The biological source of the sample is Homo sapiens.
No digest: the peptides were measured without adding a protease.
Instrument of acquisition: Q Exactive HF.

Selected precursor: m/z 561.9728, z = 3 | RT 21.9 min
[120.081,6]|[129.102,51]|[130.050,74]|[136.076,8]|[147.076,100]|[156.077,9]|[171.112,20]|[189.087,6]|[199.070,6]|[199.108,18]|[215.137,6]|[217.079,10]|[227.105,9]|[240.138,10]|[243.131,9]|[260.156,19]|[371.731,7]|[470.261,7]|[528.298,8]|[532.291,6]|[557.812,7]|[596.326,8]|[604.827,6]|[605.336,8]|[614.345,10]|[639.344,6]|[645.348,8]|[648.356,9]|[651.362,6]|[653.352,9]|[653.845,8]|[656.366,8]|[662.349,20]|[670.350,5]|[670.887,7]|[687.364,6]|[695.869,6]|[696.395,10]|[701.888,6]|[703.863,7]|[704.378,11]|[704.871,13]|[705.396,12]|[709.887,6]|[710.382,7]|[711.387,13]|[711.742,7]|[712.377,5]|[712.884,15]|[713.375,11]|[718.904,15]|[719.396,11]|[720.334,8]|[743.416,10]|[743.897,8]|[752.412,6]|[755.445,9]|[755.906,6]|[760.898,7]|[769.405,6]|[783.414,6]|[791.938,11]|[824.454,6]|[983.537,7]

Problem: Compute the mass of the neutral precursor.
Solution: In daltons, 1682.897, from (m/z − 1.00728) × 3.

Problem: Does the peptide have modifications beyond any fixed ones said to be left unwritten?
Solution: No modifications to list.

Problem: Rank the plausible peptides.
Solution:
1. TPENLRLKQQSELQ - firm

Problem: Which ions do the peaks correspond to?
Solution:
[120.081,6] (?)|[129.102,51] (?)|[130.050,74] (y1-17)|[136.076,8] (?)|[147.076,100] (y1)|[156.077,9] (?)|[171.112,20] (a2)|[189.087,6] (?)|[199.070,6] (?)|[199.108,18] (b2)|[215.137,6] (?)|[217.079,10] (?)|[227.105,9] (int(PE))|[240.138,10] (?)|[243.131,9] (y2-17)|[260.156,19] (y2)|[371.731,7] (?)|[470.261,7] (?)|[528.298,8] (?)|[532.291,6] (b9-17^2+)|[557.812,7] (?)|[596.326,8] (b10-17^2+)|[604.827,6] (?)|[605.336,8] (?)|[614.345,10] (?)|[639.344,6] (b11-18^2+)|[645.348,8] (?)|[648.356,9] (b11^2+)|[651.362,6] (?)|[653.352,9] (?)|[653.845,8] (?)|[656.366,8] (?)|[662.349,20] (?)|[670.350,5] (?)|[670.887,7] (?)|[687.364,6] (?)|[695.869,6] (?)|[696.395,10] (?)|[701.888,6] (?)|[703.863,7] (b12-18^2+)|[704.378,11] (b12-17^2+)|[704.871,13] (?)|[705.396,12] (?)|[709.887,6] (?)|[710.382,7] (?)|[711.387,13] (b6)|[711.742,7] (?)|[712.377,5] (?)|[712.884,15] (b12^2+)|[713.375,11] (?)|[718.904,15] (?)|[719.396,11] (?)|[720.334,8] (?)|[743.416,10] (y12^2+)|[743.897,8] (?)|[752.412,6] (?)|[755.445,9] (?)|[755.906,6] (?)|[760.898,7] (b13-17^2+)|[769.405,6] (b13^2+)|[783.414,6] (y13-17^2+)|[791.938,11] (y13^2+)|[824.454,6] (b7)|[983.537,7] (?)

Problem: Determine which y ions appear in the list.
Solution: y1, y2, y12 and y13.

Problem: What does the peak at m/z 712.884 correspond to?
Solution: m/z 712.884 is b12^2+: the first 12 residues (TPENLRLKQQSE), charge 2+.

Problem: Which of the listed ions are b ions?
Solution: b2, b6, b7, b11, b12 and b13.